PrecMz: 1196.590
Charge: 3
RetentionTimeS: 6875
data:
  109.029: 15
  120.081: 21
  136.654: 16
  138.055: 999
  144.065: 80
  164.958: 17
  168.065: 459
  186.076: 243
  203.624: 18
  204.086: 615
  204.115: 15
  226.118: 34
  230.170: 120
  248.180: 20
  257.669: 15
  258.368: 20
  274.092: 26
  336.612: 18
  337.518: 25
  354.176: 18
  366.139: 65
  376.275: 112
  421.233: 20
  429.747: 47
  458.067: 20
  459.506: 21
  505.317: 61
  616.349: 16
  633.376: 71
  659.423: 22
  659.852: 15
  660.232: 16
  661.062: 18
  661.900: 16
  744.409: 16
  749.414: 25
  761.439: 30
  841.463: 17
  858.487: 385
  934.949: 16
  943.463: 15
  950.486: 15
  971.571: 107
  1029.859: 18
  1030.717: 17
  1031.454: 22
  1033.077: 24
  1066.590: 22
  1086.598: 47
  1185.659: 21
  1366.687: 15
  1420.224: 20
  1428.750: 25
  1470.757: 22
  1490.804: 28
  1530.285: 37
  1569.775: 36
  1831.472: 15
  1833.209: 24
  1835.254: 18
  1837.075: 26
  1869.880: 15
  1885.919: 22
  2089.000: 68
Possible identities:
1. (tmt)-YRAEFAVAN(HexNAc2Hex2)DTGFVDIPQQEK(tmt) with an M+1 precursor (90%)
Molecular formula: C151[13C]8H246N32[15N]2O59; Matched intensity: 85%; Backbone bonds with an ion: 11 of 20; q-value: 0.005; Protein match: Procathepsin L (Ctsl, P06797); Protein's organism: Mus musculus
Fragment assignments: 120.08 (imm F) | 138.06 (ox HexNAc fragment) | 144.07 (ox HexNAc fragment) | 168.07 (ox HexNAc-2H2O) | 186.08 (ox HexNAc-H2O) | 204.09 (ox HexNAc) | 226.12 (int(PQ)) | 230.17 (tag ion) | 354.18 (int(PQQ)) | 366.14 (ox HexHexNAc) | 376.28 (y1) | 421.23 (y5-NH3 2+) | 429.75 (y5 2+) | 505.32 (y2) | 616.35 (y3-NH3) | 633.38 (y3) | 744.41 (y4-NH3) | 749.41 (b4) | 761.44 (y4) | 841.46 (y5-NH3) | 858.49 (y5) | 934.95 (b15-NH3 2+) | 943.46 (b15 2+) | 950.49 (b6-NH3) | 971.57 (y6) | 1066.59 (b7) | 1086.60 (y7) | 1185.66 (y8) | 1366.69 (b10) | 1428.75 (Y0 2+) | 1490.80 (y11) | 1530.29 (Y1 2+) | 1885.92 (b15)

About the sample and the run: The origin of the sample is Mus musculus. Experimental condition: material: primary lung fibroblasts; tmt channels: control, hypoosmotic, hyperosmotic, low temperature, high temperature (duplicates) mixed in one run. Digestion was done with trypsin. These are HCD spectra acquired on Q Exactive.